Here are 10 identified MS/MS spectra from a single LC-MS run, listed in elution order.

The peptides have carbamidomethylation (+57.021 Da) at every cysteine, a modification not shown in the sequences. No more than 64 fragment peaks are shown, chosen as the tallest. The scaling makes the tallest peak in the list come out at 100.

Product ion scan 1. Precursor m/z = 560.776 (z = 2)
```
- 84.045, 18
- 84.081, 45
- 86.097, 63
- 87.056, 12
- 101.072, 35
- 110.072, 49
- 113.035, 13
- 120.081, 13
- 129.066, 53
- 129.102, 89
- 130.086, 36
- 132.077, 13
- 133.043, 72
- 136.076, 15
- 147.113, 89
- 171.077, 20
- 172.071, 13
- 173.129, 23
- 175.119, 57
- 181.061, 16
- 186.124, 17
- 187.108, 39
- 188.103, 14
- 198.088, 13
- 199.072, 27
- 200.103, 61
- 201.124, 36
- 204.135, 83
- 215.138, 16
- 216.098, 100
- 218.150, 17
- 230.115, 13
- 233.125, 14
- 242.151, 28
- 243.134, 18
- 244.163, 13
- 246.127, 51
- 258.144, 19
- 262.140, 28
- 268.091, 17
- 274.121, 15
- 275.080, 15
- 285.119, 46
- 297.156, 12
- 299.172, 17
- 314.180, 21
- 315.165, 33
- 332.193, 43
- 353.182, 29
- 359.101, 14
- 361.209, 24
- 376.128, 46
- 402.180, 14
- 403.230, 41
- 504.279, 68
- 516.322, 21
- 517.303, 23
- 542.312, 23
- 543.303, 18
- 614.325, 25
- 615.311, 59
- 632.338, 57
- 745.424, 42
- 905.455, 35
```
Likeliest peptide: TNCIQTAQGK (high, 99%)
Modified residues: only the fixed ones
Share of listed intensity explained: 68%
Precursor neutral mass: 1119.537 Da
Peak assignments:
mz,ion
84.045,immonium Q-NH3
84.081,immonium K-NH3
86.097,immonium L/I
87.056,immonium N
101.072,immonium Q
129.102,y1-H2O
130.086,y1-NH3
133.043,immonium C(cam)
147.113,y1
186.124,y2-H2O
187.108,y2-NH3
188.103,a2
198.088,b2-H2O
199.072,b2-NH3
200.103,AQ internal
204.135,y2
216.098,b2
230.115,QT internal
242.151,IQ internal
246.127,CI-CO internal
274.121,CI internal
275.080,NC internal
314.180,y3-H2O
315.165,y3-NH3
332.193,y3
359.101,b3-NH3
376.128,b3
402.180,CIQ internal
403.230,y4
504.279,y5
614.325,y6-H2O
615.311,y6-NH3
632.338,y6
745.424,y7
905.455,y8

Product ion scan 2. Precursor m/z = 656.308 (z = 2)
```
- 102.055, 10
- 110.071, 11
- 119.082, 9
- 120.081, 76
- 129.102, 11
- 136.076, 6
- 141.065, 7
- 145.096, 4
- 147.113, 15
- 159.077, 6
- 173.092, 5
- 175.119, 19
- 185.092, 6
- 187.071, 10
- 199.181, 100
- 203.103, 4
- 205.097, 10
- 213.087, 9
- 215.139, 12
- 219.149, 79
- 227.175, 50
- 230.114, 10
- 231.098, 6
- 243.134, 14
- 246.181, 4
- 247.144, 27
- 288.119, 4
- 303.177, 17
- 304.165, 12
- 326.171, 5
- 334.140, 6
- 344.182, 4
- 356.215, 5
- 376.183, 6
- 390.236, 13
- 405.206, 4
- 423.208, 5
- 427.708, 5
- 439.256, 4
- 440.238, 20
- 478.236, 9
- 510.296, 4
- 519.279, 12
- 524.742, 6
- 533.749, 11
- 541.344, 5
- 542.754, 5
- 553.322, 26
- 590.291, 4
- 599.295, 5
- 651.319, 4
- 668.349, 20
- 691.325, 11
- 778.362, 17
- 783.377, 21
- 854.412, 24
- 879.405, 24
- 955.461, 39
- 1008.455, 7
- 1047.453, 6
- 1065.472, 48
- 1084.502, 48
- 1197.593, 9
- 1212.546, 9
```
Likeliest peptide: VFGETSGDEGSVK (high, 99%)
Modified residues: none
Share of listed intensity explained: 39%
Precursor neutral mass: 1310.601 Da
Peak assignments:
mz,ion
102.055,immonium E
120.081,immonium F
129.102,y1-H2O
147.113,y1
219.149,a2
246.181,y2
247.144,b2
288.119,GET internal
304.165,b3
334.140,FGE internal
390.236,y4
519.279,y5
691.325,y7
778.362,y8
879.405,y9
1008.455,y10
1047.453,y11-H2O
1065.472,y11
1212.546,y12
Looks chimeric with: ILETADDIHQR, 2+, precursor 655.84. Ions: y1 175.119, b2 227.175, y2 303.177, b3 356.215, y3 440.238, y4 553.322, y5 668.349, y6 783.377, y7 854.412, y8 955.461, y9 1084.502, y10 1197.593

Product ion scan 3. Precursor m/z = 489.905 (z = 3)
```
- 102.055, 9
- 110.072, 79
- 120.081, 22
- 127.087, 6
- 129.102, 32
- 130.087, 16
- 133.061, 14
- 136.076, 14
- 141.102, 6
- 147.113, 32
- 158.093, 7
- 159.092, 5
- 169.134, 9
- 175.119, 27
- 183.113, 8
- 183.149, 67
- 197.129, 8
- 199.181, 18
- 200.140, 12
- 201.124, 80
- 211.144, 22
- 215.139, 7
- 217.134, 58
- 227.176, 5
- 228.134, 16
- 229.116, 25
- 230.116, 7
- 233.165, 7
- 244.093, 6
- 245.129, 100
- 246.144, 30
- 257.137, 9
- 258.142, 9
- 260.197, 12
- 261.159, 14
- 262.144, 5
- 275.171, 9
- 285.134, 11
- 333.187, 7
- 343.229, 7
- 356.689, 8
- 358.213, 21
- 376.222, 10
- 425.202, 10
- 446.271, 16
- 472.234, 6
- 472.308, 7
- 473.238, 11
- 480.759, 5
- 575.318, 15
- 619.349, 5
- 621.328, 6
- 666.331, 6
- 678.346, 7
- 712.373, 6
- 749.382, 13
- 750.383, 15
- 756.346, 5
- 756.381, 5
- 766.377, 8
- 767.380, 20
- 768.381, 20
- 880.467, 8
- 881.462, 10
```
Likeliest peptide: HFNELDHELSAR (high, 99%)
Modified residues: none
Share of listed intensity explained: 20%
Precursor neutral mass: 1466.693 Da
Peak assignments:
mz,ion
102.055,immonium E
110.072,immonium H
120.081,immonium F
158.093,y1-NH3
175.119,y1
257.137,a2
285.134,b2
333.187,y3
356.689,y6^2
446.271,y4
575.318,y5
712.373,y6

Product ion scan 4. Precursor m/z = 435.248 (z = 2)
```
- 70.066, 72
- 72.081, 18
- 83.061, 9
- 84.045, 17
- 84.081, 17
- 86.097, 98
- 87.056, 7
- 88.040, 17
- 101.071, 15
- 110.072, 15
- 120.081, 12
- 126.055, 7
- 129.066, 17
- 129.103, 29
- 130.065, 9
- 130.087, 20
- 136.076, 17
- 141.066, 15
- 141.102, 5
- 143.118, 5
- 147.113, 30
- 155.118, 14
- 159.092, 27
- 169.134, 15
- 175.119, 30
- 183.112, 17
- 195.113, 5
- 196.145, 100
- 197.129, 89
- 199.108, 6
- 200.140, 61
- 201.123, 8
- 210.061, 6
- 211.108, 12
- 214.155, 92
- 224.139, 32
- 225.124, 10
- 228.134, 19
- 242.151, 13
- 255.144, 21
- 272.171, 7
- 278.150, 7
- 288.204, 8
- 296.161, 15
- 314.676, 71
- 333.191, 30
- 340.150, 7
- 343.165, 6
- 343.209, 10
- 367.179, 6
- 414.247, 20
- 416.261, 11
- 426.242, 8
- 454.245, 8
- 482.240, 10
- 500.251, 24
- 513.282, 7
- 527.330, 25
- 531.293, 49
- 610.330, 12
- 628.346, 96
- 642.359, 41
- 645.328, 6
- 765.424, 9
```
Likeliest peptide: NLDLAAPR (fairly high, 95%)
Modified residues: none
Share of listed intensity explained: 30%
Precursor neutral mass: 868.481 Da
Peak assignments:
mz,ion
70.066,immonium P
86.097,immonium L/I
87.056,a1
88.040,immonium D
175.119,y1
200.140,a2
211.108,b2-NH3
228.134,b2
255.144,y2-NH3
272.171,y2
343.165,b3
343.209,y3
414.247,y4
426.242,p-H2O^2
527.330,y5
642.359,y6

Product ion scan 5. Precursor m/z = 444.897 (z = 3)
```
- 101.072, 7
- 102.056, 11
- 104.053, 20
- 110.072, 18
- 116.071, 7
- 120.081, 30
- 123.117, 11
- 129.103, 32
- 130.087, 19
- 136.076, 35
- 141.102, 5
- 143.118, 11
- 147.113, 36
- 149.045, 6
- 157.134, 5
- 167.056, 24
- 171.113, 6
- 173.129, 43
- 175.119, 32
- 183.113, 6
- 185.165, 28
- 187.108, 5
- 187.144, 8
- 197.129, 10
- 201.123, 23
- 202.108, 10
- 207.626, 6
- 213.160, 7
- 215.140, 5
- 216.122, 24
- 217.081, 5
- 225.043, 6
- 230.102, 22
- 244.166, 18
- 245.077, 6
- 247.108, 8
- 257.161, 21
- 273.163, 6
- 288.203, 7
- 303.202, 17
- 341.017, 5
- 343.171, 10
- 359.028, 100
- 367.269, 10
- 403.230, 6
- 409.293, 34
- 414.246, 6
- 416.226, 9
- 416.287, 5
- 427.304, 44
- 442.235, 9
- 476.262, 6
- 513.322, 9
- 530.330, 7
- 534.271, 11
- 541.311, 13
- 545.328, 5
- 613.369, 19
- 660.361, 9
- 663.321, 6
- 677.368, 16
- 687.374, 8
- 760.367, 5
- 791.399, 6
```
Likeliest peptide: APHGIPPEMLDR (fairly high, 90%)
Modified residues: none
Share of listed intensity explained: 12%
Precursor neutral mass: 1331.669 Da
Peak assignments:
mz,ion
102.056,immonium E
104.053,immonium M
110.072,immonium H
141.102,a2
175.119,y1
403.230,y3
476.262,b5
534.271,y4
760.367,y6
Looks chimeric with: ADRVVMDEIGVK, 3+, precursor 444.57. Ions: y1 147.113, y3 303.202, b3 343.171, y4 416.287, b5 541.311, y5 545.328, y6 660.361, y7 791.399

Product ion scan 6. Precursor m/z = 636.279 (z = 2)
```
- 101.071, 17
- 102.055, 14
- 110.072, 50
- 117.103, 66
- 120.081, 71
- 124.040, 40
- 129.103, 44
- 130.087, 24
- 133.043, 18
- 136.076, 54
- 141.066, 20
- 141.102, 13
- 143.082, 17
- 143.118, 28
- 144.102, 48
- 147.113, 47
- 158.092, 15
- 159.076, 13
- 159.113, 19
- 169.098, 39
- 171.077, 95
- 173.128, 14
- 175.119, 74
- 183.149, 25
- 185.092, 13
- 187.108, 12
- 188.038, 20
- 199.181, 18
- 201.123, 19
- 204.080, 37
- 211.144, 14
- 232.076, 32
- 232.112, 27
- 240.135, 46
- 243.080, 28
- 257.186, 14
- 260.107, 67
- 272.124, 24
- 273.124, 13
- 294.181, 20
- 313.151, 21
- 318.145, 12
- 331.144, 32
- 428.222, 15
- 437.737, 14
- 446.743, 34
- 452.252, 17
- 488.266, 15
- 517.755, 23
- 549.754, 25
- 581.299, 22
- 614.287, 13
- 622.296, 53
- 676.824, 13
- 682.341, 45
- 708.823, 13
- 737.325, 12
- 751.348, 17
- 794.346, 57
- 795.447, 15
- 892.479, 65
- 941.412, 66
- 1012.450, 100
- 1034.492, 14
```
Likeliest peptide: VCAFGDFNADR (high, 99%)
Modified residues: only the fixed ones
Share of listed intensity explained: 30%
Precursor neutral mass: 1270.543 Da
Peak assignments:
mz,ion
120.081,immonium F
133.043,immonium C(cam)
158.092,y1-NH3
175.119,y1
232.112,a2
260.107,b2
331.144,b3
622.296,y5
737.325,y6
794.346,y7
941.412,y8
1012.450,y9

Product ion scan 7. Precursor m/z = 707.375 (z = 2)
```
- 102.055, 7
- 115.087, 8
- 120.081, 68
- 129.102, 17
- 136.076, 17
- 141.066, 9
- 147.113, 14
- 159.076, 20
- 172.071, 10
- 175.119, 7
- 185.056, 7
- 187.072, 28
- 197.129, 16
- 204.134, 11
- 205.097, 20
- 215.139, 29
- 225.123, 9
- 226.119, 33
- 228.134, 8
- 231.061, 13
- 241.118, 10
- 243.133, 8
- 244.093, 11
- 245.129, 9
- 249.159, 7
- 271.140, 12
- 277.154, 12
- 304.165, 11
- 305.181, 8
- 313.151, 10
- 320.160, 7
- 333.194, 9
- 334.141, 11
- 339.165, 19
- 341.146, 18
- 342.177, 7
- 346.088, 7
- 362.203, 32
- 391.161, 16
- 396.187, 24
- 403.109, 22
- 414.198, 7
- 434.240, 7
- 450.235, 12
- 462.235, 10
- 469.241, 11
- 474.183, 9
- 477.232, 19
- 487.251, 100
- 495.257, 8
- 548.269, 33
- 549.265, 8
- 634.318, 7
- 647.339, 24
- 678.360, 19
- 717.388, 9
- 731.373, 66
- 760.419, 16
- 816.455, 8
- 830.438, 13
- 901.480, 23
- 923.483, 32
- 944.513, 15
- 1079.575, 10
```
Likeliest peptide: ELNGVAVPFPGADK (high, 99%)
Modified residues: none
Share of listed intensity explained: 48%
Precursor neutral mass: 1412.735 Da
Peak assignments:
mz,ion
102.055,a1
120.081,immonium F
129.102,y1-H2O
147.113,y1
215.139,a2
225.123,b2-H2O
226.119,PGA internal
228.134,GVA internal
243.133,b2
244.093,GAD internal
271.140,NGV internal
339.165,b3-H2O
341.146,PGAD internal
342.177,NGVA internal
396.187,b4-H2O
414.198,b4
469.241,y5-H2O
487.251,y5
495.257,b5-H2O
634.318,y6
731.373,y7
830.438,y8
901.480,y9

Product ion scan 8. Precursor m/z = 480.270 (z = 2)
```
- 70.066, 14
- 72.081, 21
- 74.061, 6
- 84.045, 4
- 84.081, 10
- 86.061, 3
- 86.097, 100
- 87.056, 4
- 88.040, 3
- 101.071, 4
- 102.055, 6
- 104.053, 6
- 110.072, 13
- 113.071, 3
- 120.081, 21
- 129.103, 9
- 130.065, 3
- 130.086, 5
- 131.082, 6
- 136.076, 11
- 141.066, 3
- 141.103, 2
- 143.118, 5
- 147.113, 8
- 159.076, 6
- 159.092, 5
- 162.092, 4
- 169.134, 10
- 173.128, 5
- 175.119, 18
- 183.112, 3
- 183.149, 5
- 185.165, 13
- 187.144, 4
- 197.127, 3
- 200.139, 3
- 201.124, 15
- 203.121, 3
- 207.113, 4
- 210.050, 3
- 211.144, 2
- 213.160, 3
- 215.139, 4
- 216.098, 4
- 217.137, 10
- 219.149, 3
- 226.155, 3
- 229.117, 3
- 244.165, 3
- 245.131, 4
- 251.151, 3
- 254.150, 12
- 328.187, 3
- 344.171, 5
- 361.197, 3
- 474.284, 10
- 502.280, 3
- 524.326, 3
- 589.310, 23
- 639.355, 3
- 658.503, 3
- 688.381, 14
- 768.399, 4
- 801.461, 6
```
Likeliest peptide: GTLVDIWR (high, 99%)
Modified residues: none
Share of listed intensity explained: 58%
Precursor neutral mass: 958.525 Da
Peak assignments:
mz,ion
72.081,immonium V
74.061,immonium T
86.097,immonium L/I
88.040,immonium D
131.082,a2
141.066,b2-H2O
159.076,b2
159.092,immonium W
175.119,y1
185.165,LV-CO internal
187.144,TL-CO internal
197.127,TL-H2O internal
201.124,DI-CO internal
213.160,LV internal
215.139,TL internal
229.117,DI internal
244.165,a3
254.150,b3-H2O
328.187,LVD internal
344.171,y2-NH3
361.197,y2
474.284,y3
589.310,y4
688.381,y5
801.461,y6

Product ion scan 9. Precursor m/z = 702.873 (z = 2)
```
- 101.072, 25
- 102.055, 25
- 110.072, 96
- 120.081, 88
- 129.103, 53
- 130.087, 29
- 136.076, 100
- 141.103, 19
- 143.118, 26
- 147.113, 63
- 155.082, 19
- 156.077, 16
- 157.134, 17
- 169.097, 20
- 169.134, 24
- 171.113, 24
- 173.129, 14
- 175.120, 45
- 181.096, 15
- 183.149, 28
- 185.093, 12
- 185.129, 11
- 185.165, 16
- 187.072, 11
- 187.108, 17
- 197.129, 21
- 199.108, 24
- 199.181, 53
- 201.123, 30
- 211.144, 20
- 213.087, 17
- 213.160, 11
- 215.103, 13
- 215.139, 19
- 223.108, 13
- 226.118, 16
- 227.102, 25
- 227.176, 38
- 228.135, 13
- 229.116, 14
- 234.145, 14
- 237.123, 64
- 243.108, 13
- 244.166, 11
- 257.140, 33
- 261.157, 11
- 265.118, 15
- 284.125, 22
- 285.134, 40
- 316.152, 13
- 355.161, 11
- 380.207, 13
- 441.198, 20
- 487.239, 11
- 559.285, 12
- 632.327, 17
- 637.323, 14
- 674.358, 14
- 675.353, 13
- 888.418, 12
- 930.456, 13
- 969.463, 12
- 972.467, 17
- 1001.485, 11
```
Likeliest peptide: HFLDFAQALQSK (fairly high, 90%)
Modified residues: none
Share of listed intensity explained: 30%
Precursor neutral mass: 1403.731 Da
Peak assignments:
mz,ion
101.072,immonium Q
110.072,immonium H
120.081,immonium F
129.103,y1-H2O
130.087,y1-NH3
147.113,y1
234.145,y2
257.140,a2
285.134,b2
380.207,b3-H2O
930.456,b8

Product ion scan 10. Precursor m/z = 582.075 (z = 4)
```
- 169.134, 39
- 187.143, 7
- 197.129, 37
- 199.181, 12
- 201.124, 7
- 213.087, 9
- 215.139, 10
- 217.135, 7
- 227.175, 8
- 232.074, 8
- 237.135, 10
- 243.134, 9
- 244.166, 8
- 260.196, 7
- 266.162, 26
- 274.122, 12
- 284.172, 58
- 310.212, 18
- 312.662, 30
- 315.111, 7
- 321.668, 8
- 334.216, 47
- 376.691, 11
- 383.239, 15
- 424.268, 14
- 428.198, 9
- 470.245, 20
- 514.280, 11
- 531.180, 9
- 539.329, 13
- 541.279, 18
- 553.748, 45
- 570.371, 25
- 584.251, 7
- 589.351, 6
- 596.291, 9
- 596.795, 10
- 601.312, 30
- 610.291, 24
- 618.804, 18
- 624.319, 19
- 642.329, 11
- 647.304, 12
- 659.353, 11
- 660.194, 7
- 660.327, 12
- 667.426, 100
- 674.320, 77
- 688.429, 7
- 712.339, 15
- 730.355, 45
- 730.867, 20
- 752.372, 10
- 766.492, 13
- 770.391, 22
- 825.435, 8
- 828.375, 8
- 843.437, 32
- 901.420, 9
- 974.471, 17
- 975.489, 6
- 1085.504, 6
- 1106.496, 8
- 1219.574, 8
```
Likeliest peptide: YDDHPLHLDIQLVVPGIRPK (fairly high, 90%)
Modified residues: none
Share of listed intensity explained: 36%
Precursor neutral mass: 2324.271 Da
Peak assignments:
mz,ion
244.166,y2
334.216,y6^2
383.239,y3-NH3
424.268,PGIR internal
531.180,b4
553.748,b9^2
570.371,y5
610.291,b10^2
667.426,y6
674.320,b11^2
730.867,b12^2
766.492,y7
1106.496,b9
1219.574,b10

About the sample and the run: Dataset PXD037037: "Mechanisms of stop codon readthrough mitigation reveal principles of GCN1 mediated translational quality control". Organisms in this study: Caenorhabditis elegans and Homo sapiens. Protease: trypsin. Fragmentation by HCD; spectra measured on Q Exactive HF.